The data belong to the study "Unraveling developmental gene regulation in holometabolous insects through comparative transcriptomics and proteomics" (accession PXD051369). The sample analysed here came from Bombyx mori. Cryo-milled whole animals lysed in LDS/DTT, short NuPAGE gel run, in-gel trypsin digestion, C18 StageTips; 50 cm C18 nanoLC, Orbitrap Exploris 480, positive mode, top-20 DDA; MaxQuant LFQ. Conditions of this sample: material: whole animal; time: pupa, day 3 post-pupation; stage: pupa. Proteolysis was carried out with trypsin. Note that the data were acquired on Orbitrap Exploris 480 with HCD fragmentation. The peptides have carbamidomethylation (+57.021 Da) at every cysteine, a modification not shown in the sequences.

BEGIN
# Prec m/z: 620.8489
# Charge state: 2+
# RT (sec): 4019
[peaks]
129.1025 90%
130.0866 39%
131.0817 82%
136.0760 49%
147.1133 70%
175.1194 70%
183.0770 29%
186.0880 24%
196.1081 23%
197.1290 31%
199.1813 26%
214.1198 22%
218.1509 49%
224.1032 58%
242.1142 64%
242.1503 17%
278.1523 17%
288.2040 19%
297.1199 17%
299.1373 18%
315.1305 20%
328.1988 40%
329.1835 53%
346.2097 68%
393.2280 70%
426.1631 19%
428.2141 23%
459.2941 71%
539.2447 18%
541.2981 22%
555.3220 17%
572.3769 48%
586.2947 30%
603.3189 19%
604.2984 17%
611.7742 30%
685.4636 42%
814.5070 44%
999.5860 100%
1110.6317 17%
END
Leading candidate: [+42.0106]-AQGQELLIQAK - 90%
Formula: C54H93N15O18 | Monoisotopic mass: 1239.6823 Da | Precursor mass error: +0.8 ppm | Matched intensity: 63% | Cleavages seen: 9 of 10 | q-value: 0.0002 | Protein match: ATP synthase subunit b (Q2F5T4) | Organism: Bombyx mori | Neutral mass: 1239.683 Da | Order taken from the database: A1-Q2
Ion assignments: 129.1025: y1-H2O; 130.0866: y1-NH3; 147.1133: y1; 186.0880: internal QG; 214.1198: a2; 218.1509: y2; 224.1032: b2-H2O; 242.1142: b2; 242.1503: internal IQ; 297.1199: internal GQE-H2O; 299.1373: b3; 315.1305: internal GQE; 328.1988: y3-H2O; 329.1835: y3-NH3; 346.2097: y3; 428.2141: internal GQEL; 459.2941: y4; 555.3220: y10-H2O 2+; 572.3769: y5; 685.4636: y6; 814.5070: y7; 999.5860: y9